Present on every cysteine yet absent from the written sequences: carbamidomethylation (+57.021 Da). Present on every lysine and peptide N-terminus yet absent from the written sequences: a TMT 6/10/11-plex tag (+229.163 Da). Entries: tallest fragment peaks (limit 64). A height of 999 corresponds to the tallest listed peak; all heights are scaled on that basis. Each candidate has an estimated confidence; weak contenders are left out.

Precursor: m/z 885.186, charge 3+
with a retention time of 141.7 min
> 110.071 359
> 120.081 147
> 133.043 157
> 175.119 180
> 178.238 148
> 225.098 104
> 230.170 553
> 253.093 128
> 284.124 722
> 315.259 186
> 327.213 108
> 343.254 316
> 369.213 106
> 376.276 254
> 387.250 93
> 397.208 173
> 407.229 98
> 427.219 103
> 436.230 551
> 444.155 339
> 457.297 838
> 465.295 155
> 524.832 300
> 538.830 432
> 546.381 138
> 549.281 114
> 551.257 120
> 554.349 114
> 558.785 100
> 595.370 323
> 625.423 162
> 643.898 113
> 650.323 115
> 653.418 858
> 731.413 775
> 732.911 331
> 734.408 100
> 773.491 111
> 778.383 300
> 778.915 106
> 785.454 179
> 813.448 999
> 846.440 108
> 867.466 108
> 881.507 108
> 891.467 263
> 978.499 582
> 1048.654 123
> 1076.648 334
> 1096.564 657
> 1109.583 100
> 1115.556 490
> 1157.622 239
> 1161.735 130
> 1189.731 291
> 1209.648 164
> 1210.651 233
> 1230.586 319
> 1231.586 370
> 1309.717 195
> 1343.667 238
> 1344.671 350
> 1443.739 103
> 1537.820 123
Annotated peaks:
376.28	y1
731.41	y4
846.44	y5
1157.62	y8
732.91	y11(2+)
773.49	b3
387.25	b3(2+)
465.30	b5(2+)
1076.65	b6
538.83	b6(2+)
1189.73	b7
595.37	b7(2+)
643.90	b8(2+)
1048.65	a6
1161.74	a7
427.22	int. PTLD
120.08	imm F
230.17	whole tag
Match: KADVGFLPPLPTLDPEEK - 0.99
Chemical formula: C115[13C]12H204N23[15N]3O34
Theoretical neutral mass: 2652.5347 Da
Backbone bonds with an ion: 9 of 17
Protein: Albumin domain-containing protein (AFM, A0ABI7XFI2)
Precursor neutral mass: 2652.536 Da
Stretches of unproven order: K1-D3, V4-G5, P9-L10, P11-L13, P15-E17
Probable second peptide in the scan: INPVCPADLVIDHSIQVDFNR, charge 3, m/z 884.47; its peaks: y1 175.12, y3 436.23, b2 457.30, y4 551.26, b3 554.35, y5 650.32, b4 653.42, y6 778.38, b5 813.45, y7 891.47, y8 978.50, b8 1096.56, y9 1115.56, b9 1209.65, y10 1230.59, y11 1343.67

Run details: Species sampled: Felis catus. Recorded for this sample: material: kidney medulla. The proteins were cleaved with trypsin. The experiment used Orbitrap Fusion Lumos as its mass spectrometer.